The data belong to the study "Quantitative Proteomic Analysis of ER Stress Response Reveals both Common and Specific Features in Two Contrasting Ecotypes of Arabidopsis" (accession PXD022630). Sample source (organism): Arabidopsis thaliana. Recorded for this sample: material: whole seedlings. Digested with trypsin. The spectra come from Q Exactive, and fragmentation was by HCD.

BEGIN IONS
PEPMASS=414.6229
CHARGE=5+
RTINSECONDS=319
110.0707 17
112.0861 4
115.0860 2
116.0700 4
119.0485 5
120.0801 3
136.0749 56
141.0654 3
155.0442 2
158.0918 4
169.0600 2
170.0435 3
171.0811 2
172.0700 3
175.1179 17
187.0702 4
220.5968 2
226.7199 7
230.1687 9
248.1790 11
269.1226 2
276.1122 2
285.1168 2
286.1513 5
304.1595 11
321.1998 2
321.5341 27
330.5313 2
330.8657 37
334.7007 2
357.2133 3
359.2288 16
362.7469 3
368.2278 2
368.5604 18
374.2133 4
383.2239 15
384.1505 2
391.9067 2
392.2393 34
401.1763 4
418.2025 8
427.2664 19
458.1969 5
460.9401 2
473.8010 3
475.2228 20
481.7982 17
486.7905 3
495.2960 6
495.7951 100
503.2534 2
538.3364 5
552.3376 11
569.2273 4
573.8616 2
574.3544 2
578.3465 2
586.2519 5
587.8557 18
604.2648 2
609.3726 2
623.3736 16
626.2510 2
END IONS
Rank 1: [TMT6plex]-HK[TMT6plex]EHIAAYGEGNER
Match probability: 99%
Could also be: none
Modifications: a TMT 6/10/11-plex tag on the N-terminus and a TMT 6/10/11-plex tag on K2 | Molecular formula: C84[13C]8H143N25[15N]2O27 | Precursor mass error: -3.6 ppm | Residues whose order the peaks leave open: H1-K2, Y8-G9
Explained peaks: y1 at 175.12 | y2 at 304.16 | y3 at 418.20 | y4 at 475.22 | y5 at 604.26 | b2 2+ at 362.75 | b3 2+ at 427.27 | b4 2+ at 495.80 | b4 3+ at 330.87 | b5 2+ at 552.34 | b5 3+ at 368.56 | b6 2+ at 587.86 | b6 3+ at 392.24 | b7 2+ at 623.37 | y1-NH3 at 158.09 | y2-H2O at 286.15 | y3-NH3 at 401.18 | y4-NH3 at 458.20 | y5-H2O at 586.25 | b4-H2O 2+ at 486.79 | internal-GE-H2O at 169.06 | internal-GN at 172.07 | internal-GE at 187.07 | immonium H at 110.07 | immonium R-NH3 at 112.09 | immonium Y at 136.07 | tag ion at 230.17